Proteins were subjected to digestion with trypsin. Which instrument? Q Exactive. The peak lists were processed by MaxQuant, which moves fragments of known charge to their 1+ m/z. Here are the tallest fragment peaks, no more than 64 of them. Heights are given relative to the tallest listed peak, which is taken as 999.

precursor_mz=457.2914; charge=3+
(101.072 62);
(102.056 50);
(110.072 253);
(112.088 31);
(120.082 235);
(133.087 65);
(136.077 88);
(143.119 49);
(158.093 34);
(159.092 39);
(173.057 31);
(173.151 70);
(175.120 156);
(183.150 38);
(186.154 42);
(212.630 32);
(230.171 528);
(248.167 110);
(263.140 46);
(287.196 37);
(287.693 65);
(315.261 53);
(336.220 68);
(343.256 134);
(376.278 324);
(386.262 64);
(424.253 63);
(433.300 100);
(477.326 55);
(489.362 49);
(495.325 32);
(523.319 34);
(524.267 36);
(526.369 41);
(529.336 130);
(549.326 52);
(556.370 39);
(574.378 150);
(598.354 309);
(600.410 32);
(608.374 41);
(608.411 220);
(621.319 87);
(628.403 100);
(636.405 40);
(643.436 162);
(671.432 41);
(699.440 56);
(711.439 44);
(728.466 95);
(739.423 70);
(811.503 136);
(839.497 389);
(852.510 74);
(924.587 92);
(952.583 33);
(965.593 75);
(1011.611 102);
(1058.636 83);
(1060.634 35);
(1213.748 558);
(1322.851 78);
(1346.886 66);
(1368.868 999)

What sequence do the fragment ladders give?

Precursor record: m/z 457.2914 | charge 3+ | neutral mass 1368.852 Da.

y series | from C-terminus | start H2O + H+ (19.018):
y1 376.278: +357.260 = K(+229.16)
y2 477.326: +101.048 = T
y3 574.378: +97.052 = P
y4 671.432: +97.054 = P
Last y -> MH+ (whole peptide): 698.43 = an unassigned stretch

b ions read from the N-terminal end; the starting point is a proton (1.007):
b1 343.256: +342.249 = L/I with the terminal +229.16
b2 529.336: +186.080 = W
b3 628.403: +99.067 = V
b4 699.440: +71.037 = A

The assignment is (+229.16)-LWVAPPTK(+229.16), and calculation gives its mass as 1368.854 Da. Caveat: nothing in these steps tells L from I.

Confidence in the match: 99%
Labelled peaks: 376.278 y_1; 477.326 y_2; 574.378 y_3; 287.693 y_3²⁺; 671.432 y_4; 336.220 y_4²⁺; 343.256 b_1; 529.336 b_2; 628.403 b_3; 699.440 b_4; 556.370 y_3-H2O; 315.261 a_1; 600.410 a_3; 159.092 imm. W; 230.171 cleaved tag